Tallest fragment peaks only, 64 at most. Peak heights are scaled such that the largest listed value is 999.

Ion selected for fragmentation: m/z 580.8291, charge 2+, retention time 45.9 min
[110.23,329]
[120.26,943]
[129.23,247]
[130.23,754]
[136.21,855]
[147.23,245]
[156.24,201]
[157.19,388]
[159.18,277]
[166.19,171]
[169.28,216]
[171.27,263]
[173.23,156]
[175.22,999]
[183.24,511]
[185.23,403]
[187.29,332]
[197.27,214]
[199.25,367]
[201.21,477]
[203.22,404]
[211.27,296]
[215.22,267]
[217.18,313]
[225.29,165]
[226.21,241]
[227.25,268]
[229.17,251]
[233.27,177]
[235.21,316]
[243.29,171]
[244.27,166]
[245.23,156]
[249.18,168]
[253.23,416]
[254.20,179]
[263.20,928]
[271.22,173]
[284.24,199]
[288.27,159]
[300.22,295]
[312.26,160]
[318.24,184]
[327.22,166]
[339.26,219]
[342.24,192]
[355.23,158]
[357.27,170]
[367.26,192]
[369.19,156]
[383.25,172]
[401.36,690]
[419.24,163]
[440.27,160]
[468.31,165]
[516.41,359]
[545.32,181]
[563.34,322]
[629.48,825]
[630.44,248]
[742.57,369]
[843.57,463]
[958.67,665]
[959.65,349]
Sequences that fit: {"TTDTILDLIR": 0.99}
Mass error: -1.0 ppm; Explained intensity: 34%; Protein match: Amino acid transporter (LOC412382, A0A7M7TFC2); Protein's organism: Apis mellifera; Measured neutral mass: 1159.644 Da
Marked peaks: y1-H2O (157.19), y1 or a2 (175.22), b2-H2O (185.23), b2 (203.22), y2-NH3 (271.22), y2 (288.27), b3-H2O (300.22), b3 (318.24), y3 (401.36), b4 (419.24), y4 (516.41), y5 (629.48), y5 isotope (630.44), y6 (742.57), y7 (843.57), y8 (958.67), y8 isotope (959.65)

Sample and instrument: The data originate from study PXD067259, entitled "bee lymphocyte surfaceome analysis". The sample is from Apis mellifera. Recorded for this sample: material: hemocytes; extract: cell-surface tryptic shaving peptides. The digestion used trypsin. Fragment spectra were generated by HCD and measured on Orbitrap Exploris 240. Expect fragment mass errors of up to 0.5 m/z.